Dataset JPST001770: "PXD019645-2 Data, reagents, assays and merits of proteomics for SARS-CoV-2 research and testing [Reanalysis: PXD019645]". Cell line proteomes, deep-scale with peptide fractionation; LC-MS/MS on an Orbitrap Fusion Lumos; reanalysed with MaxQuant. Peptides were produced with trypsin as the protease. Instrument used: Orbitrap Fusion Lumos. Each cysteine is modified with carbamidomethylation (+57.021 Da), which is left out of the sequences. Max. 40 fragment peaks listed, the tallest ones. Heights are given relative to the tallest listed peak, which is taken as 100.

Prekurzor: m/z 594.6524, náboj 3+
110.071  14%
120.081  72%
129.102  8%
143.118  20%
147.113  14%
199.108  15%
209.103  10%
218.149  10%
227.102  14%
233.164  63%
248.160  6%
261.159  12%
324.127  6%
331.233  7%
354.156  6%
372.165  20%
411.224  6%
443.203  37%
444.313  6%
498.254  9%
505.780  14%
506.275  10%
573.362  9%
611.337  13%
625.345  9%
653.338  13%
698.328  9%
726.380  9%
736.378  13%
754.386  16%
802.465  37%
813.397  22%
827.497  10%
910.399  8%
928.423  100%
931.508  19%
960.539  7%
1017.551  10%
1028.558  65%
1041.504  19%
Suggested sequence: FSHAPLTPETQELLAK
Assignment confidence: confident
Modifications: none
Molecular formula: C81H128N20O25
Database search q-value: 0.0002
Precursor neutral mass: 1780.935 Da
Order not shown by the fragments: F1-H3, P5-L6, T10-Q11
Fragment matches:
110.071,immonium H
120.081,immonium F
129.102,y1-H2O
147.113,y1
199.108,internal TP
209.103,internal HA
218.149,y2
227.102,internal PE
331.233,y3
354.156,b3-H2O
372.165,b3
443.203,b4
444.313,y4
505.780,y9-H2O^2
506.275,y9-NH3^2
573.362,y5
625.345,a6
653.338,b6
736.378,b7-H2O
754.386,b7
802.465,y7
931.508,y8
1028.558,y9